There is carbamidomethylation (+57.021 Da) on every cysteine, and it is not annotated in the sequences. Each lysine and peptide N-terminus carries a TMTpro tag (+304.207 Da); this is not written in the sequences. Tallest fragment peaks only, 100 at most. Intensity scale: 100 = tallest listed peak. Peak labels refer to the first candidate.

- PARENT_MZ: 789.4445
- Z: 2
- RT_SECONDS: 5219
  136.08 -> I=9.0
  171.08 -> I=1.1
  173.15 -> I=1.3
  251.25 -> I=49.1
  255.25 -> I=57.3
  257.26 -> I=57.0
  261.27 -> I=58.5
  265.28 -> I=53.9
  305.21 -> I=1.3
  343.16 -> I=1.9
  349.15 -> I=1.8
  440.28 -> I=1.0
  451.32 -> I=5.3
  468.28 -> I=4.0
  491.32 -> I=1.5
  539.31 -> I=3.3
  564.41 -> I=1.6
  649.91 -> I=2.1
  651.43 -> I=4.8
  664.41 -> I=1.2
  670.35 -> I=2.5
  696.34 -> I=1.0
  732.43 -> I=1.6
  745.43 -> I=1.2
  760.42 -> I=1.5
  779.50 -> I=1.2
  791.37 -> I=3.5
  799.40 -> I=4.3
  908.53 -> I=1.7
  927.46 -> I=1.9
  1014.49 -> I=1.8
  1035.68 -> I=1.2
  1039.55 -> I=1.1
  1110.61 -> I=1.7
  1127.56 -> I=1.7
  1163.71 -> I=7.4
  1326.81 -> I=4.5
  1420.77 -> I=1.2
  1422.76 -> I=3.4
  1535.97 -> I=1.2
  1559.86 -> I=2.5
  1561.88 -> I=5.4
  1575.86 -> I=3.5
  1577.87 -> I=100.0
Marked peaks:
- 136.08: Imm-Y
- 305.21: intact tag
- 440.28: a1
- 451.32: y1
- 468.28: b1
- 539.31: b2
- 564.41: y2
- 651.43: y3
- 670.35: b3
- 779.50: y4
- 799.40: b4
- 908.53: y5
- 927.46: b5
- 1014.49: b6
- 1110.61: y7
- 1127.56: b7
- 1577.87: precursor
Match: YAMEQSIK
Chance of being right: 0.90
Competing matches: n/a
Elemental formula: C58[13C]14H118N12[15N]4O20S
Calculated mass: 1576.8780 Da
Error: -2.3 ppm
Share of listed intensity explained: 31%
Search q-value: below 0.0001
Observed mass: 1576.874 Da
Residues whose order the peaks leave open: none

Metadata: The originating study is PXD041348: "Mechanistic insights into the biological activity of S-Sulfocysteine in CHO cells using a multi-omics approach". Material from Cricetulus griseus was analysed. Recorded for this sample: run type: fraction series; strain: CHO-K1 GS; material: cells; extract: tryptic peptides, high pH reversed-phase fraction; fraction: fraction 3. The sample was digested using trypsin. The mass spectrometer was timsTOF Pro.